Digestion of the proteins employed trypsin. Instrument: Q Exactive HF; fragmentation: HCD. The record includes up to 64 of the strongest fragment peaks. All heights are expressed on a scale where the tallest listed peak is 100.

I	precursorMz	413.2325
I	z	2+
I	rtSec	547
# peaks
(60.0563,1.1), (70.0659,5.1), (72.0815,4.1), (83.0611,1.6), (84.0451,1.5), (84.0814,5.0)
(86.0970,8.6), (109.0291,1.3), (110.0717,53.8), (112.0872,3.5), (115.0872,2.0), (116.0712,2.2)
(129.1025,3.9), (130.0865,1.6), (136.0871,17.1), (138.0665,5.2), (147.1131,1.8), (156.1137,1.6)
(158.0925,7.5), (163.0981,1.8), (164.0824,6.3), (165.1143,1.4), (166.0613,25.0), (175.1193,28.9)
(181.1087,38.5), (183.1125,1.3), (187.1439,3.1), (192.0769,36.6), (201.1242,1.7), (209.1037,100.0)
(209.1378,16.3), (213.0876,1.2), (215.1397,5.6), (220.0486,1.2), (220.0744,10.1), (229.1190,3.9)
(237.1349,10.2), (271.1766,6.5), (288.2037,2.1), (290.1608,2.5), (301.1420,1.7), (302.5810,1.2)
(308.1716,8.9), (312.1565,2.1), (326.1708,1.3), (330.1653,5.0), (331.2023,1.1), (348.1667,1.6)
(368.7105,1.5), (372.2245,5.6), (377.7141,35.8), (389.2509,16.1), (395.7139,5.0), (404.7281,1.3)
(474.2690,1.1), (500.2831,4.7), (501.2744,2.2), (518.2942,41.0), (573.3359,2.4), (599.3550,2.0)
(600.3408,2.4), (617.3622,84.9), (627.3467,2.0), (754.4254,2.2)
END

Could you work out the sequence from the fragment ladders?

Precursor: m/z 413.2325; charge: 2+; neutral mass: 824.450 Da.

We read the y series from the C-terminus, starting from water plus a proton (19.018):
y1 175.1193: +156.1015 = R
y2 288.2037: +113.0844 = L/I
y3 389.2509: +101.0472 = T
y4 518.2942: +129.0433 = E
y5 617.3622: +99.0680 = V
y6 754.4254: +137.0632 = H
Last y ion to whole peptide (MH+): 71.03 = A

The b ions, taken from the N-terminus, build up from a proton (1.007):
b2 209.1037: +208.0964 = a gap that may be A + H (this step gives no order)
b3 308.1716: +99.0679 = V

Match: AHVETLR, calculated mass 824.450 Da. Note that the steps do not separate L from I.

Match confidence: almost certain
Labelled peaks:
72.0815,immonium V
84.0451,immonium E-H2O
86.0970,immonium L/I
110.0717,immonium H
112.0872,immonium R-NH3
158.0925,y1-NH3+
175.1193,y1+
181.1087,a2+
187.1439,int. TL-CO
201.1242,int. VE-CO
209.1037,b2+
209.1378,int. HV-CO
215.1397,int. TL
229.1190,int. VE
237.1349,int. HV
271.1766,y2-NH3+
288.2037,y2+
290.1608,b3-H2O+
308.1716,b3+
312.1565,int. VET-H2O
330.1653,int. VET
368.7105,y6-H2O++
372.2245,y3-NH3+
377.7141,y6++
389.2509,y3+
500.2831,y4-H2O+
518.2942,y4+
599.3550,y5-H2O+
600.3408,y5-NH3+
617.3622,y5+
754.4254,y6+